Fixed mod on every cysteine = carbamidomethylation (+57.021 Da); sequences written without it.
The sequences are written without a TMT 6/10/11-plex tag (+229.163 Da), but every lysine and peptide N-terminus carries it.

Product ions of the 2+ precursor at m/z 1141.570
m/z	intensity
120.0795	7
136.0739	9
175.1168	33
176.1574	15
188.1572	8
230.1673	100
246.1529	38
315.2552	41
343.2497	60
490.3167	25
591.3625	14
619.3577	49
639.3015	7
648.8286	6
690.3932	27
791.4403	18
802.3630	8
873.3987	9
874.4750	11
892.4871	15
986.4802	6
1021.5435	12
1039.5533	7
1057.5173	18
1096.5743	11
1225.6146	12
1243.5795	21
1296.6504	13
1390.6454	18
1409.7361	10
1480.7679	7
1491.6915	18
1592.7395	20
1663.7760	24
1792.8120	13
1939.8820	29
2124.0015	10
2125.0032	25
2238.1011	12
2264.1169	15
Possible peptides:
1) IFEATTFGEALAYTYEAR - 0.99
Modifications: only the fixed ones
Elemental formula: C103[13C]4H157N22[15N]O32
Theoretical neutral mass: 2281.1470 Da
Bonds covered: 15 of 17
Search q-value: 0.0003
Protein match: Uncharacterized protein (NEMVEDRAFT_v1g118379, A7SHD0)
Position in protein: 25-42
Protein's organism: Nematostella vectensis
Observed mass: 2281.125 Da
Peaks accounted for:
- Imm-F, 120.0795
- Imm-Y, 136.0739
- y1, 175.1168
- cleaved tag, 230.1673
- y2, 246.1529
- a1, 315.2552
- b1, 343.2497
- b2, 490.3167
- a3, 591.3625
- b3, 619.3577
- y5, 639.3015
- b4, 690.3932
- b5, 791.4403
- y6, 802.3630
- y7, 873.3987
- b6-18, 874.4750
- b6, 892.4871
- y8, 986.4802
- b7-18, 1021.5435
- b7, 1039.5533
- y9, 1057.5173
- b8, 1096.5743
- b9, 1225.6146
- y11, 1243.5795
- b10, 1296.6504
- y12, 1390.6454
- b11, 1409.7361
- b12, 1480.7679
- y13, 1491.6915
- y14, 1592.7395
- y15, 1663.7760
- y16, 1792.8120
- y17, 1939.8820

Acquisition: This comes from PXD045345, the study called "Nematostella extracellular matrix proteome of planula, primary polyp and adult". Sample from Nematostella vectensis. Recorded for this sample: material: decellularized mesoglea (extracellular matrix). Digestion enzyme: trypsin. The instrument in this experiment was Q Exactive.